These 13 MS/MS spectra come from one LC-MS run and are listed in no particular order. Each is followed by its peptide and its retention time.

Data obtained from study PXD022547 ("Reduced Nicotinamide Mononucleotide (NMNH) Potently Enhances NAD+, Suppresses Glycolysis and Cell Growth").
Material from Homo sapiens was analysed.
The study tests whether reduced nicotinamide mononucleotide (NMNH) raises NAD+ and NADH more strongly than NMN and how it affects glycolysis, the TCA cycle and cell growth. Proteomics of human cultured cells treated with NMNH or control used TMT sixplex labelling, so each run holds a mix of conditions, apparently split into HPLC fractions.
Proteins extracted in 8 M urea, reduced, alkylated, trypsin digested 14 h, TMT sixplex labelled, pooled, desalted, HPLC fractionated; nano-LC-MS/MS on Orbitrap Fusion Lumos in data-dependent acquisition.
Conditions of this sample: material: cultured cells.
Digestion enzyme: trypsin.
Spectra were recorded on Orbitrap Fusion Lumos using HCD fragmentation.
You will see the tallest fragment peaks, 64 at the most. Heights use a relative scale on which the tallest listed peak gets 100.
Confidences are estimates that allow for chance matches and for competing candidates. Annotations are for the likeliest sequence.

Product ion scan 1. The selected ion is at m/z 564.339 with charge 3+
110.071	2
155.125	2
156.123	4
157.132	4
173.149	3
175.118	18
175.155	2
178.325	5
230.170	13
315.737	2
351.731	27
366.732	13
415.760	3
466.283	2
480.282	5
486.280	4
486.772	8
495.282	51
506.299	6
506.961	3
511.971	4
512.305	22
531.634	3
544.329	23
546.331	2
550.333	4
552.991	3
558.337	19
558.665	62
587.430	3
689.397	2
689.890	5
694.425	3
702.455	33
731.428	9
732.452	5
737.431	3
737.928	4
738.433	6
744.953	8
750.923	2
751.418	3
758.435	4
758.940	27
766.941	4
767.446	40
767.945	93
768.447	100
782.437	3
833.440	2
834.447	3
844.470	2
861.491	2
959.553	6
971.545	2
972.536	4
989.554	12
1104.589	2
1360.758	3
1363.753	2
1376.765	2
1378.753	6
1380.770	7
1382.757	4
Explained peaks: 558.665 p-NH3+++, 495.282 y6++, 702.455 b2, 351.731 b2++, 758.940 b7++, 558.337 p-H2O+++, 175.118 y1, 230.170 cleaved tag, 366.732 y4++, 989.554 y6, 486.772 y6-NH3++, 959.553 b4, 732.452 y4, 480.282 b4++, 486.280 y6-H2O++, 972.536 y6-NH3, 694.425 b6++, 415.760 b3++, 587.430 b1, 1104.589 y7, 844.470 y5-NH3, 971.545 y6-H2O, 861.491 y5
Proposed sequence: [TMT6plex]-K[TMT6plex]DQEAK[TMT6plex]ER
How sure: firm, 99%
Elution time: 19.4 minutes

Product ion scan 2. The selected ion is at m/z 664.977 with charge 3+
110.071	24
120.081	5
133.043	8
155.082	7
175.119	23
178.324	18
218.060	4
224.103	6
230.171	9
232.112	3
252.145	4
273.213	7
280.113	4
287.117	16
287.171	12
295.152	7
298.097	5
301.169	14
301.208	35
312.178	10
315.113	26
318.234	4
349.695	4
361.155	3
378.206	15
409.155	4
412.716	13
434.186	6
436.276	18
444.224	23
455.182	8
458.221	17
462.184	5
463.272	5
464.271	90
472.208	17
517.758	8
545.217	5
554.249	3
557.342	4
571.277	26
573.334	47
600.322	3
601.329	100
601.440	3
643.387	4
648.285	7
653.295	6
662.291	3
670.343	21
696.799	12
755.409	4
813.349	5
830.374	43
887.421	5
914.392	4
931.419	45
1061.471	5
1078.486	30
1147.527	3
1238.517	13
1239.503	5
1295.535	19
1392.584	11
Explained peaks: 601.329 b3, 464.271 b2, 573.334 a3, 931.419 y7, 830.374 y6, 301.208 b1, 1078.486 y8, 571.277 y4, 315.113 PGC[Carbamidomethyl] internal, 110.071 H immonium, 175.119 y1, 670.343 y5, 1295.535 y10, 436.276 a2, 472.208 y3, 458.221 b6++, 378.206 b5++, 301.169 b3++, 1238.517 y9, 696.799 y11++, 1392.584 y11, 312.178 y2, 230.171 cleaved tag, 455.182 y3-NH3, 133.043 C(cam) immonium, 155.082 PG internal, 295.152 y2-NH3, 648.285 y10++, 273.213 a1, 653.295 b9-H2O++, 298.097 C[Carbamidomethyl]H internal, 1061.471 y8-NH3, 120.081 F immonium, 462.184 PGC[Carbamidomethyl]F internal, 813.349 y6-NH3, 914.392 y7-NH3, 349.695 b4++, 755.409 b5, 409.155 C[Carbamidomethyl]FT internal, 218.060 GC[Carbamidomethyl] internal, 662.291 b9++, 554.249 y4-NH3, 361.155 TC[Carbamidomethyl]V internal
Proposed sequence: [TMT6plex]-AYHPGC[Carbamidomethyl]FTC[Carbamidomethyl]VVC[Carbamidomethyl]HR
How sure: firm, 99%
Elution time: 33.4 minutes

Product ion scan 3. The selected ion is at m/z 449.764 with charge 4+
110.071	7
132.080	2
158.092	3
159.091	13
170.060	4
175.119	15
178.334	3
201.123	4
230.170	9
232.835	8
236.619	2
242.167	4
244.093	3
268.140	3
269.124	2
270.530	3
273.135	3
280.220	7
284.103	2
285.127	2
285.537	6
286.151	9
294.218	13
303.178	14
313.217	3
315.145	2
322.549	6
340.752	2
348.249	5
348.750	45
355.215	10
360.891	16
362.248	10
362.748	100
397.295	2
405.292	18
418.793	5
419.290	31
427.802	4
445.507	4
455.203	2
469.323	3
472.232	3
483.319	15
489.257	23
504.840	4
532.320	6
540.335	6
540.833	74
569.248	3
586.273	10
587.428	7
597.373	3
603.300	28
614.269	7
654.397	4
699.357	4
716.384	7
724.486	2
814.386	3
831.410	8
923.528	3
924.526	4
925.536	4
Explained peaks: 362.748 b2++, 540.833 b5++, 419.290 b3++, 603.300 y4, 489.257 y3, 360.891 b5+++, 175.119 y1, 483.319 b4++, 303.178 y2, 294.218 b1++, 159.091 W immonium, 586.273 y4-NH3, 286.151 y2-NH3, 230.170 cleaved tag, 831.410 y6, 110.071 H immonium, 587.428 b1, 716.384 y5, 532.320 b5-NH3++, 322.549 b4+++, 654.397 b7++, 242.167 b2+++, 699.357 y5-NH3, 445.507 p-NH3++++, 814.386 y6-NH3, 244.093 QD internal, 472.232 y3-NH3, 597.373 b6++, 158.092 y1-NH3, 724.486 b2, 236.619 y3-NH3++, 315.145 WQ internal
Proposed sequence: [TMT6plex]-K[TMT6plex]HIQDLNWQR
How sure: firm, 99%
Elution time: 34.0 minutes

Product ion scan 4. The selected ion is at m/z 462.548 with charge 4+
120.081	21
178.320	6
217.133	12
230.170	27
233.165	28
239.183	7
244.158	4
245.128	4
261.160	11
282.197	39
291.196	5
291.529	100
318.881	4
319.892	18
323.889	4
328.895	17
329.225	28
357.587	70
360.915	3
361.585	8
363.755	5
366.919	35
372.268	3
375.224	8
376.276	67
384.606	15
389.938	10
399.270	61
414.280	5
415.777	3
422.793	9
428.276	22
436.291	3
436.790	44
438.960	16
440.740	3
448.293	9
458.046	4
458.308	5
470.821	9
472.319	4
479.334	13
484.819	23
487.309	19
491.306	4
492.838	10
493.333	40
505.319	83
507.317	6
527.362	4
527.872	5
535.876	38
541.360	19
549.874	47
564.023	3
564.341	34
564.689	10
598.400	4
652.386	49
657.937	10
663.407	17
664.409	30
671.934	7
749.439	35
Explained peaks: 291.529 b3+++, 505.319 y2, 376.276 y1, 399.270 b6+++, 652.386 y3, 549.874 b5++, 436.790 b3++, 493.333 b4++, 749.439 y4, 366.919 b5+++, 329.225 b4+++, 230.170 cleaved tag, 484.819 b4-NH3++, 428.276 b3-NH3++, 120.081 F immonium, 541.360 b5-NH3++, 487.309 y2-H2O, 217.133 PF-CO internal, 448.293 b7+++, 375.224 y4++, 671.934 b7++, 363.755 b2-NH3++, 598.400 b6++, 245.128 PF internal, 491.306 b8+++, 458.046 p-H2O++++, 244.158 y2-H2O++, 372.268 b2++
Proposed sequence: [TMT6plex]-RK[TMT6plex]EILPFEK[TMT6plex]
How sure: firm, 99%
Elution time: 44.2 minutes

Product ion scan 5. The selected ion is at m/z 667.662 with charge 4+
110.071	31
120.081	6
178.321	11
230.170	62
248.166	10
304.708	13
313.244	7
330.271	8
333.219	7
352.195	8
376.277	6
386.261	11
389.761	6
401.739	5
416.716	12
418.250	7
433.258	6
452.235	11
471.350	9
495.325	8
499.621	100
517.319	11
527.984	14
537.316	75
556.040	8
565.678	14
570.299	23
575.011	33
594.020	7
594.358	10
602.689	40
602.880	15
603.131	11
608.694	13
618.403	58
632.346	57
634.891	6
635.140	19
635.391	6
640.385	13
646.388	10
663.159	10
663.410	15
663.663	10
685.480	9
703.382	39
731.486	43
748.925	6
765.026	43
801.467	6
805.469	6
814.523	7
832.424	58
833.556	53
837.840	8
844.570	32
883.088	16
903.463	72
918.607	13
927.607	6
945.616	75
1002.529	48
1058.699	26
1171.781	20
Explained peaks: 499.621 b10+++, 537.316 b11+++, 945.616 y6, 903.463 b7, 230.170 cleaved tag, 832.424 b6, 618.403 y3, 632.346 b4, 833.556 y10++, 1002.529 b8, 731.486 y4, 765.026 y9++, 703.382 b5, 575.011 b12+++, 844.570 y5, 110.071 H immonium, 1058.699 y7, 570.299 b9++, 1171.781 y8, 883.088 y11++, 663.410 p-NH3++++, 918.607 y12++, 608.694 b13+++, 517.319 b3, 646.388 b14+++, 663.663 p-NH3++++ isotope, 663.159 p-H2O++++, 685.480 K[TMT6plex]LLT internal, 471.350 K[TMT6plex]L internal, 495.325 HK[TMT6plex] internal, 556.040 y10+++, 418.250 b2, 805.469 b11++, 748.925 b10++, 927.607 y6-H2O
Proposed sequence: [TMT6plex]-STVDAEAVHK[TMT6plex]LLTLIK[TMT6plex]EL
How sure: firm, 99%
Elution time: 105.1 minutes

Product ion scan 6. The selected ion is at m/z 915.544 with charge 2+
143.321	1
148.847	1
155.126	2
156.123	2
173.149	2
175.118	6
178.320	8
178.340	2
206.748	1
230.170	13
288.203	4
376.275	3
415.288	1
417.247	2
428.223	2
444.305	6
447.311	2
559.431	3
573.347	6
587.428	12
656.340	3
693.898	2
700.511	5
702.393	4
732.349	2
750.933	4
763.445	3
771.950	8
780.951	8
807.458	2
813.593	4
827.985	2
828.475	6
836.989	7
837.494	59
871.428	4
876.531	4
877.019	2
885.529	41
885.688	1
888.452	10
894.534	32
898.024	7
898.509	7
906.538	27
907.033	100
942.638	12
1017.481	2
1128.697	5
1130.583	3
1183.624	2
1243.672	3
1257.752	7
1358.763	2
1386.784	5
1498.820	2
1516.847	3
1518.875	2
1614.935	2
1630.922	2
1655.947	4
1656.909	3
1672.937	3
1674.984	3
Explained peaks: 907.033 p-NH3++, 906.538 p-H2O++, 230.170 cleaved tag, 587.428 b1, 942.638 b4, 888.452 y7, 771.950 b9++, 1257.752 b7, 175.118 y1, 444.305 y3, 828.475 b10++, 573.347 y4, 1386.784 b8, 1128.697 b6, 700.511 b2, 288.203 y2, 702.393 y5, 871.428 y7-NH3, 813.593 b3, 1655.947 b10, 763.445 b9-NH3++, 1130.583 y9, 1243.672 y10, 559.431 a1, 1017.481 y8, 693.898 b8++
Proposed sequence: [TMT6plex]-K[TMT6plex]LLEGEEERLR
How sure: firm, 99%
Elution time: 36.2 minutes

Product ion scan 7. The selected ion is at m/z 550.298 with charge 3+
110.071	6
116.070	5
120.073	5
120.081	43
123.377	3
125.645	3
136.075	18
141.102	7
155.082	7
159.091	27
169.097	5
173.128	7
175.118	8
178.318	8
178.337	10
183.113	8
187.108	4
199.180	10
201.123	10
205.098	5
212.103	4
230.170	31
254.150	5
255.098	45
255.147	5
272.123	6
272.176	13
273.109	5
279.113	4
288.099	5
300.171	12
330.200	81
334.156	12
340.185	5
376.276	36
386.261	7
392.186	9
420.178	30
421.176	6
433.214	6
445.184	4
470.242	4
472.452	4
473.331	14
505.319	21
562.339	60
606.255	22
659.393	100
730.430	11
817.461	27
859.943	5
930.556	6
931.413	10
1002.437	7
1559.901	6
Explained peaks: 659.393 y4, 330.200 y4++, 562.339 y3, 255.098 b2-H2O, 120.081 F immonium, 376.276 y1, 230.170 cleaved tag, 420.178 b3, 159.091 W immonium, 817.461 y6, 606.255 b4, 505.319 y2, 272.176 WL-CO internal, 334.156 FW internal, 300.171 WL internal, 730.430 y5, 201.123 IS internal, 392.186 a3, 183.113 IS-H2O internal, 141.102 AP-CO internal, 173.128 IS-CO internal, 155.082 PG internal, 169.097 AP internal, 116.070 a1, 273.109 b2
Proposed sequence: [Acetyl]-TEFWLISAPGEK[TMT6plex]
How sure: firm, 99%
Elution time: 102.0 minutes

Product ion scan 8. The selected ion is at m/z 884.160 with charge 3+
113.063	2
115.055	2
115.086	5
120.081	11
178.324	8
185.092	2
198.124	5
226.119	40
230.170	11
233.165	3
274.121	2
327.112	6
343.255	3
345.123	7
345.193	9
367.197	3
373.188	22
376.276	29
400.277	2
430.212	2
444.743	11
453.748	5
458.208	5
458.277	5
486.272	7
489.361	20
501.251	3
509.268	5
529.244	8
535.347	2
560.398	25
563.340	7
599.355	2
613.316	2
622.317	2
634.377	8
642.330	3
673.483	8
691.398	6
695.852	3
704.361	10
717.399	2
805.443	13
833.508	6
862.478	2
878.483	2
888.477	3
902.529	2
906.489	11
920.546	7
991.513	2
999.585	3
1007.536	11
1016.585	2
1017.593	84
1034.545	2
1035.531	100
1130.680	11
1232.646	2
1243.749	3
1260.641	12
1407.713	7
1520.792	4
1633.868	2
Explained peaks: 1035.531 b8, 1017.593 y7, 226.119 PQ internal, 376.276 y1, 560.398 y3, 373.188 PQF internal, 489.361 y2, 805.443 b6, 1260.641 b10, 230.170 cleaved tag, 1130.680 y8, 120.081 F immonium, 1007.536 a8, 906.489 b7, 673.483 y4, 634.377 b4, 529.244 PSC[Carbamidomethyl]IA internal, 920.546 y6, 345.123 PSC[Carbamidomethyl] internal, 563.340 b3, 486.272 PQFI internal, 1407.713 b11, 327.112 PSC[Carbamidomethyl]-H2O internal, 691.398 b5, 833.508 y5, 198.124 PQ-CO internal, 458.208 IPSC[Carbamidomethyl] internal, 1520.792 b12, 888.477 b7-H2O, 343.255 b1, 999.585 y7-H2O, 642.330 PSC[Carbamidomethyl]IAI internal, 599.355 PQFII internal, 1232.646 a10, 185.092 PS internal, 878.483 p-NH3+++, 1633.868 b13, 400.277 b2, 274.121 C[Carbamidomethyl]I internal, 902.529 y6-H2O, 535.347 a3
Proposed sequence: [TMT6plex]-LGYAGNTEPQFIIPSC[Carbamidomethyl]IAIK[TMT6plex]
How sure: firm, 99%
Elution time: 93.9 minutes

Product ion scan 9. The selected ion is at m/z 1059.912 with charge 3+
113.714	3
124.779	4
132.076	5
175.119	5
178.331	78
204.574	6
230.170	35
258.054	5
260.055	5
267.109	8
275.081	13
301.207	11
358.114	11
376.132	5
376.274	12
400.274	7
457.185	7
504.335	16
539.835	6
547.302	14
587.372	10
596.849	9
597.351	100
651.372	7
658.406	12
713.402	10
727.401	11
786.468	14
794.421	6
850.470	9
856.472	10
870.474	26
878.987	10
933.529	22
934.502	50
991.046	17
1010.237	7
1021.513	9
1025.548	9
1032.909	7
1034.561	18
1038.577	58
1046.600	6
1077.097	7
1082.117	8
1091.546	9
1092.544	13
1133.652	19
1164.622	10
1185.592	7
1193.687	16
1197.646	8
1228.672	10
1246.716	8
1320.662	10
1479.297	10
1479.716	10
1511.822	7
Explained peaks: 597.351 b7++, 1038.577 p-CH4SO+++, 934.502 b13++, 230.170 cleaved tag, 870.474 b12++, 1133.652 y8-CH4SO, 1034.561 b15++, 991.046 b14++, 1193.687 b7, 504.335 y2, 547.302 y7-NH3++, 786.468 y5-CH4SO, 658.406 y4-CH4SO, 376.274 y1, 727.401 b9++, 301.207 b1, 1164.622 b17++, 1228.672 b18++, 587.372 y3-CH4SO, 1025.548 b15-H2O++, 850.470 y5, 1197.646 y8, 651.372 y3, 400.274 b2, 539.835 b6++
Proposed sequence: [TMT6plex]-AVTGYK[TMT6plex]DPYTGQQISLFQAM[Oxidation]QK[TMT6plex]
How sure: firm, 99%
Elution time: 68.2 minutes

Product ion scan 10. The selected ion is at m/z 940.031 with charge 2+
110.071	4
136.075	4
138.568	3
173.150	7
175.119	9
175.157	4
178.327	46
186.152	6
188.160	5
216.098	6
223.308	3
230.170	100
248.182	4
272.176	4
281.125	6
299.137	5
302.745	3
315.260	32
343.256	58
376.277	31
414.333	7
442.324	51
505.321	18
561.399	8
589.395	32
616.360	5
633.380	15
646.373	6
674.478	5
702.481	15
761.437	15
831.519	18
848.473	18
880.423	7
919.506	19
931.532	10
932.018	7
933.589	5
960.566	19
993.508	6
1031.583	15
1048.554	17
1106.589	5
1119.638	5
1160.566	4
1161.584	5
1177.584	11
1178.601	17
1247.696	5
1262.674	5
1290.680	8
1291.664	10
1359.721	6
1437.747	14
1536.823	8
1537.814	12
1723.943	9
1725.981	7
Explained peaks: 230.170 cleaved tag, 343.256 b1, 442.324 b2, 315.260 a1, 589.395 b3, 376.277 y1, 919.506 y6, 960.566 b6, 831.519 b5, 848.473 y5, 505.321 y2, 1048.554 y7, 702.481 b4, 633.380 y3, 761.437 y4, 1437.747 y10, 1537.814 y11 isotope, 1177.584 y8, 931.532 p-NH3++, 1290.680 y9, 561.399 a3, 1536.823 y11, 414.333 a2, 216.098 SQ internal, 616.360 y3-NH3, 1160.566 y8-NH3
Proposed sequence: [TMT6plex]-IVFLEEASQQEK[TMT6plex]
How sure: firm, 99%
Elution time: 70.4 minutes

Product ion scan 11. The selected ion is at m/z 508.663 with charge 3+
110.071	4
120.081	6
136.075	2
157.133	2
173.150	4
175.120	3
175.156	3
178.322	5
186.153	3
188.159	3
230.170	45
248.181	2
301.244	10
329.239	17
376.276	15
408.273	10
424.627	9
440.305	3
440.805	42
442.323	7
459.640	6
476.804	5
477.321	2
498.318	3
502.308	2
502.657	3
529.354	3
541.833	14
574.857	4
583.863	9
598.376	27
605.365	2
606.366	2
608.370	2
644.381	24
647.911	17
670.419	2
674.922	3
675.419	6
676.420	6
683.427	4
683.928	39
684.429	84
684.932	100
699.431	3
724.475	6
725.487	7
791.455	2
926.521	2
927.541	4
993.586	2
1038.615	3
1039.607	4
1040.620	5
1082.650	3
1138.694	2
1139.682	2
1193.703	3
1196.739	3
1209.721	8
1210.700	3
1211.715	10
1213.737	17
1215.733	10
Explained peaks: 230.170 cleaved tag, 440.805 y3++, 598.376 y6++, 644.381 b4, 329.239 b1, 376.276 y1, 541.833 y5++, 301.244 a1, 442.323 b2, 120.081 F immonium, 574.857 b6++, 502.657 p-H2O+++, 498.318 y4++, 529.354 b3, 791.455 b5
Proposed sequence: [TMT6plex]-VISDFK[TMT6plex]K[TMT6plex]
How sure: firm, 99%
Elution time: 46.0 minutes

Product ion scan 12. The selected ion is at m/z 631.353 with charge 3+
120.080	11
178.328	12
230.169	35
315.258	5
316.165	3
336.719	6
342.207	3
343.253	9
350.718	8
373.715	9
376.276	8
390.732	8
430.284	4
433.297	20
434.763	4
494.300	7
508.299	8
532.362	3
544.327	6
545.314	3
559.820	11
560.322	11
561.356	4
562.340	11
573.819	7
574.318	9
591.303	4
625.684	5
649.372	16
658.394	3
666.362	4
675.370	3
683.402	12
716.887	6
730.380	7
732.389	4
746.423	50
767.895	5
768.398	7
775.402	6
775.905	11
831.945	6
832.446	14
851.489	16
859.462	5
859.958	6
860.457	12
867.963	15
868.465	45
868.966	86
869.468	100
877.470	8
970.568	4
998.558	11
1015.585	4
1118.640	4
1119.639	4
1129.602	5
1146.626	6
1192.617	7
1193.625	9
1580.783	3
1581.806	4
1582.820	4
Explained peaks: 746.423 y5, 230.169 cleaved tag, 433.297 y2, 851.489 b6-NH3, 649.372 y4, 683.402 b4-NH3, 562.340 y3, 120.080 F immonium, 998.558 b7-NH3, 775.905 y12++ isotope, 1193.625 y9 isotope, 343.253 b1, 574.318 b8++ isotope, 373.715 y5++, 376.276 y1, 390.732 b5-NH3++, 508.299 b7++, 350.718 b4++, 877.470 y6, 573.819 b8++, 730.380 b11++, 1192.617 y9, 775.402 y12++, 544.327 b3, 1146.626 b8, 315.258 a1, 1129.602 b8-NH3, 434.763 b6++, 1015.585 b7, 430.284 b2, 316.165 PAF internal, 342.207 b4-NH3++, 545.314 y3-NH3
Proposed sequence: [TMT6plex]-LSNRPAFMPSEGK[TMT6plex]
How sure: firm, 98%
Elution time: 45.1 minutes

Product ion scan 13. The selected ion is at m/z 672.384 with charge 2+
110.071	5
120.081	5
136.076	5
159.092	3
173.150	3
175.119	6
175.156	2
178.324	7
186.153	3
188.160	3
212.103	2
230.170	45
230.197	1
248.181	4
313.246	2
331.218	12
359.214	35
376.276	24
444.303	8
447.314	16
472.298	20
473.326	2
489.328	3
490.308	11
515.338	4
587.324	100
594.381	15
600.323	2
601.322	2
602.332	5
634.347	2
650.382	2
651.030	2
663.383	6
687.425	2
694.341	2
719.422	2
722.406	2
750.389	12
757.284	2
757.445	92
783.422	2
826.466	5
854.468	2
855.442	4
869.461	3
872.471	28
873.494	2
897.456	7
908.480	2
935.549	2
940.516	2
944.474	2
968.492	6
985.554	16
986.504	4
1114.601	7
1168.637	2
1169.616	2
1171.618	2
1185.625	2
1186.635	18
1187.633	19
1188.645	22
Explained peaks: 587.324 b3, 757.445 y4, 230.170 cleaved tag, 359.214 b1, 872.471 y5, 376.276 y1, 472.298 b2, 447.314 y2, 985.554 y6, 594.381 y3, 750.389 b4, 331.218 a1, 444.303 a2, 897.456 b5, 968.492 b6, 663.383 p-H2O++, 136.076 Y immonium, 120.081 F immonium, 855.442 y5-NH3, 869.461 a5, 854.468 y5-H2O
Proposed sequence: [TMT6plex]-ELDYFAK[TMT6plex]
How sure: firm, 99%
Elution time: 55.9 minutes